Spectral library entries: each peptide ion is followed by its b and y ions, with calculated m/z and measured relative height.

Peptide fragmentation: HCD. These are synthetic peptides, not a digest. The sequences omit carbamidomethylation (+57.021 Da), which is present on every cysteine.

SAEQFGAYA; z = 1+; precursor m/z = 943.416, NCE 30
159.08   55 (b2)
253.12   69 (y2)
288.12   84 (b3)
324.16   14 (y3)
416.18   100 (b4)
528.25   29 (y5)
563.25   75 (b5)
620.27   29 (b6)
691.30   61 (b7)

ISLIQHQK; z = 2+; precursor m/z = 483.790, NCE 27
147.11   15 (y1)
201.12   45 (b2)
275.17   14 (y2)
314.21   15 (b3)
327.19   8 (y5^2)
383.73   59 (y6^2)
412.23   26 (y3)
427.25   100 (y7^2)
540.29   40 (y4)
555.35   2 (b5)
653.37   59 (y5)
692.41   7 (b6)
766.46   62 (y6)
820.47   5 (b7)
853.49   80 (y7)

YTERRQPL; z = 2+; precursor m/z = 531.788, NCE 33
132.10   4 (y1)
229.15   75 (y2)
265.12   14 (b2)
335.21   100 (y5^2)
353.69   24 (b5^2)
399.73   7 (y6^2)
417.71   61 (b6^2)
450.26   11 (y7^2)
466.24   11 (b7^2)
513.31   9 (y4)
706.36   13 (b5)

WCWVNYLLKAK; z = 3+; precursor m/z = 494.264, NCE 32
147.11   16 (y1)
218.15   43 (y2)
230.17   1 (y4^2)
286.71   5 (y5^2)
346.24   40 (y3)
347.12   59 (b2)
368.24   4 (y6^2)
425.26   7 (y7^2)
459.33   100 (y4)
474.80   9 (y8^2)
533.20   17 (b3)
567.84   7 (y9^2)
572.41   55 (y5)
632.26   9 (b4)
647.85   12 (y10^2)
735.48   28 (y6)
746.31   11 (b5)
849.52   39 (y7)
909.37   5 (b6)
948.59   21 (y8)
1134.67   1 (y9)

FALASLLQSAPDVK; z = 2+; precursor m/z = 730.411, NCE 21
147.11   13 (y1)
219.11   23 (b2)
246.18   13 (y2)
332.20   27 (b3)
361.21   2 (y3)
403.23   21 (b4)
458.26   100 (y4)
490.27   9 (b5)
529.30   29 (y5)
564.82   2 (y11^2)
603.35   23 (b6)
616.33   40 (y6)
621.36   28 (y12^2)
656.88   2 (y13^2)
716.43   21 (b7)
744.39   47 (y7)
844.49   15 (b8)
857.47   55 (y8)
931.52   11 (b9)
970.56   21 (y9)
1002.56   22 (b10)
1057.59   47 (y10)
1128.63   28 (y11)
1214.64   3 (b12)
1241.71   9 (y12)
1312.75   1 (y13)
1313.71   6 (b13)

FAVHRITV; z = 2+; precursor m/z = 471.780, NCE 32
110.07   8 (imm(H))
118.09   5 (y1)
219.11   48 (b2)
219.13   7 (y2)
306.17   9 (b5^2)
313.19   54 (y5^2)
318.18   2 (b3)
362.73   36 (y6^2)
398.25   23 (y7^2)
413.24   6 (b7^2)
455.24   2 (b4)
488.32   27 (y4)
611.34   9 (b5)
625.38   100 (y5)
724.45   64 (y6)
795.48   28 (y7)

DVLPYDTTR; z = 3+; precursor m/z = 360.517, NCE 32
175.12   100 (y1)
215.10   81 (b2)
276.17   39 (y2)
328.19   16 (b3)
376.68   13 (y6^2)
377.21   26 (y3)
492.24   26 (y4)
655.30   23 (y5)
752.36   6 (y6)

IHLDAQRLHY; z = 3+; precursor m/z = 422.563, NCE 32
182.08   56 (y1)
251.15   100 (b2)
319.14   25 (y2)
364.23   7 (b3)
394.21   25 (y6^2)
417.73   46 (b7^2)
432.22   8 (y3)
451.73   22 (y7^2)
474.27   4 (b8^2)
479.26   5 (b4)
508.27   33 (y8^2)
550.30   2 (b5)
576.80   18 (y9^2)
588.33   6 (y4)
716.38   8 (y5)
787.42   36 (y6)
834.46   24 (b7)
902.45   53 (y7)
1015.53   20 (y8)